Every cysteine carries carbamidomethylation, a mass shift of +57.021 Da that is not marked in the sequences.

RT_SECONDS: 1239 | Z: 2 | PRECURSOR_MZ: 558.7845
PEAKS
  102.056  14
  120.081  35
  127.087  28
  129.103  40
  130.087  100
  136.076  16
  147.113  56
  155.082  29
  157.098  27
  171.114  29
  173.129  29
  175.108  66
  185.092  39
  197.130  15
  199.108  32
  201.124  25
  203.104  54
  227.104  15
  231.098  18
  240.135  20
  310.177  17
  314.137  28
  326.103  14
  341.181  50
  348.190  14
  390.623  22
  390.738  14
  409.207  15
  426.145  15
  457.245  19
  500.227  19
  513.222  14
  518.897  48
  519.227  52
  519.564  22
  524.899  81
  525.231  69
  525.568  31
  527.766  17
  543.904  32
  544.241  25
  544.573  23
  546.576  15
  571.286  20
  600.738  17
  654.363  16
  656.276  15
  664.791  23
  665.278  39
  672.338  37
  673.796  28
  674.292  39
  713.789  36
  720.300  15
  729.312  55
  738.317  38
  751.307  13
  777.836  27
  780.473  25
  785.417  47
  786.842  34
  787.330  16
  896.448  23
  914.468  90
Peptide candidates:
* TTELTNFYK [99%]
PTMs: none
Formula: C51H77N11O17
Explained intensity: 35%
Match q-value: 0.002
Protein's organism: Mus musculus
Observed mass: 1115.554 Da
Residues whose order the peaks leave open: none
Labelled peaks: 147.113 y_1 | 310.177 y_2 | 457.245 y_3 | 571.286 y_4 | 672.338 y_5 | 785.417 y_6 | 914.468 y_7 | 203.104 b_2 | 129.103 y_1-H2O | 130.087 y_1-NH3 | 896.448 y_7-H2O | 185.092 b_2-H2O | 314.137 b_3-H2O | 175.108 a_2 | 102.056 imm. E | 120.081 imm. F | 136.076 imm. Y

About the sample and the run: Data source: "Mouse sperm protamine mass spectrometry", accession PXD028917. Sample: Mus musculus. The study looks for post-translational modifications on mouse protamine 1 to begin to understand the role of conserved non-arginine residues in sperm DNA compaction. Acid-extracted sperm protein was gel-separated, and the protamine band was digested with three different proteases, each analysed separately by LC-MS/MS. Proteins were proteolysed with trypsin. Spectrometer: Q Exactive.